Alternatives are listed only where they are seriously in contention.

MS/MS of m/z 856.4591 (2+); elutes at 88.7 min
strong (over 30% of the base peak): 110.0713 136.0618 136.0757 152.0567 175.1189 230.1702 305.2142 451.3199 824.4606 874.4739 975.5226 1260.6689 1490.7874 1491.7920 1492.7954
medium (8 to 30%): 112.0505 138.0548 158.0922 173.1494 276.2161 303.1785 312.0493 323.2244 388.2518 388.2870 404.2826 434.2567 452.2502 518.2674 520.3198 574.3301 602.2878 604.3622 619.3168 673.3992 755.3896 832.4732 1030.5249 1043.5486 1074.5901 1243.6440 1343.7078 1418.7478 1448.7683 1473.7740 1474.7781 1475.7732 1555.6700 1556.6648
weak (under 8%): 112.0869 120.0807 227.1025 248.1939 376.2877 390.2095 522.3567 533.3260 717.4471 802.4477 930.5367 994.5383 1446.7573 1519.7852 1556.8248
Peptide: (tmtpro)-M(ox)WVTGVVTQGASR, probability 0.99
Mods: a TMTpro tag on the N-terminus and oxidation on M1
Formula: C68[13C]7H123N19[15N]2O22S
Theoretical neutral mass: 1710.9048 Da
Backbone bonds with an ion: 9 of 12
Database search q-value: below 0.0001
Species: Homo sapiens
Observed mass: 1710.904 Da
Order not shown by the fragments: G5-V6, G10-S12
Peak annotations: 175.1189 is y1; 390.2095 is y4; 518.2674 is y5; 619.3168 is y6; 874.4739 is y9; 975.5226 is y10; 1074.5901 is y11; 1260.6689 is y12; 452.2502 is b1; 994.5383 is b6; 158.0922 is y1-NH3; 602.2878 is y6-NH3; 1243.6440 is y12-NH3; 574.3301 is b2-CH4SO; 673.3992 is b3-CH4SO; 930.5367 is b6-CH4SO; 1519.7852 is b12-H2O; 824.4606 is prec-CH4SO++; 112.0869 is R-NH3 immonium; 305.2142 is whole tag

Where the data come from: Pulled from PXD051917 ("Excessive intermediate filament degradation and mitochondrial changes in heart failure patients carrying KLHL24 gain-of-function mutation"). Sample from Homo sapiens. Proteins were cut into peptides with trypsin. The mass spectrometer used was Orbitrap Exploris 480, with HCD as the fragmentation method.